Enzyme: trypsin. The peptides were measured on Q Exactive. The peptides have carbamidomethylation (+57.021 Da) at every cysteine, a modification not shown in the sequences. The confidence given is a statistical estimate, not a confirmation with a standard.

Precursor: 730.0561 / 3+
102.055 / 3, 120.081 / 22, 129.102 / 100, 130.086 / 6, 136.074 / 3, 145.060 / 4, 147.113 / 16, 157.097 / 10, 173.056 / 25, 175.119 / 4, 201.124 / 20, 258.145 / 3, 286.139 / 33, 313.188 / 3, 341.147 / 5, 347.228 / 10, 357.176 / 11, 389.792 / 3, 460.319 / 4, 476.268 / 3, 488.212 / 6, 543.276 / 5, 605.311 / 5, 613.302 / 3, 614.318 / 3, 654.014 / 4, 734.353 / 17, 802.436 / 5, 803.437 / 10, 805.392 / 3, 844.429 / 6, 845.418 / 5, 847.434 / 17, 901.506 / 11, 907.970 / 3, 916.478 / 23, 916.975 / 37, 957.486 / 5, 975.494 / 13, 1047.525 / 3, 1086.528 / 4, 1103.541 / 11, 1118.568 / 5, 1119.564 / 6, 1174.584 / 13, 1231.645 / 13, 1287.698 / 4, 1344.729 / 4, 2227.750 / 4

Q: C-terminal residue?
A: Lysine (K).

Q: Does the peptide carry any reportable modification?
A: No, none to report.

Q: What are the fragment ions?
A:
147.113: y1 +K
347.228: y3 +SL
460.319: y4 +L
805.392: y7 +DDD
1047.525: y9 +NK
1118.568: y10 +A
1231.645: y11 +L
1344.729: y12 +L
803.437: y14²⁺ +NF
916.478: y16²⁺ +PE
654.014: y17³⁺ +K
844.429: b7
957.486: b8 +L
129.102: y1-H2O
130.086: y1-NH3
907.970: y16-NH3²⁺
201.124: a2
341.147: int PEN
488.212: int PENF
102.055: Imm-E
120.081: Imm-F
916.975: y16²⁺ 13C
1119.564: y10 13C

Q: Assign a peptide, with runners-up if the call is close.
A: DLKPENFLLANKDDDLSLK
ID confidence: secure, 99%
Other possibilities: none in contention